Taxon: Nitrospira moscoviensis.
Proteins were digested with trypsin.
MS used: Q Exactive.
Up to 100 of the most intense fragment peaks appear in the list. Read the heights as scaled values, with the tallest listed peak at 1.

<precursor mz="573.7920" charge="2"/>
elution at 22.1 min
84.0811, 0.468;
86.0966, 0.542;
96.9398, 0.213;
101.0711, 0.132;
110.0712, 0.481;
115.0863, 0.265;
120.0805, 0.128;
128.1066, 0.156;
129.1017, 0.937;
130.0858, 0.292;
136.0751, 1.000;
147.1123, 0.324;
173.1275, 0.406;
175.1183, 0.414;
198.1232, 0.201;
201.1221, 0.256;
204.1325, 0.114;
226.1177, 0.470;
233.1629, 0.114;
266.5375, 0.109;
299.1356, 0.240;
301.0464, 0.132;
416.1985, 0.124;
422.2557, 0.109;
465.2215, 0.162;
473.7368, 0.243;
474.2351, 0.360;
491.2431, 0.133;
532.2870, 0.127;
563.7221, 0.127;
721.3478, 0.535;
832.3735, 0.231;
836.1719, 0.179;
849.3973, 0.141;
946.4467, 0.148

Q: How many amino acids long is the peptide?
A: 10 residues in total.

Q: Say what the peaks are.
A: y1+ +K (147.11); y4+ +DQT (491.24); y6+ +MV (721.35); y7+ +Q (849.40); y8+ +P (946.45); y8++ (473.74); b2+ +VT (201.12); y1-H2O+ (129.10); y1-NH3+ (130.09); y7-NH3+ (832.37); y7-H2O++ (416.20); y8-NH3++ (465.22); a2+ (173.13); immonium K-NH3 (84.08); immonium Q (101.07)

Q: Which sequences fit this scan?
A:
* VTPQMVDQTK | almost certain, 99%

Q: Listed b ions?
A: b2.

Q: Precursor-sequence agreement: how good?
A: The calculated value is m/z 573.7948, and the resulting error is -4.9 ppm.

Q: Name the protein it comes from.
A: tRNA uridine 5-carboxymethylaminomethyl modification enzyme MnmG (gidA, A0A0K2G6X5), residues 484 to 493.

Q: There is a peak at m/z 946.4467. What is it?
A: The identity of the m/z 946.4467 peak is y8+: the last 8 residues (PQMVDQTK), charge 1+.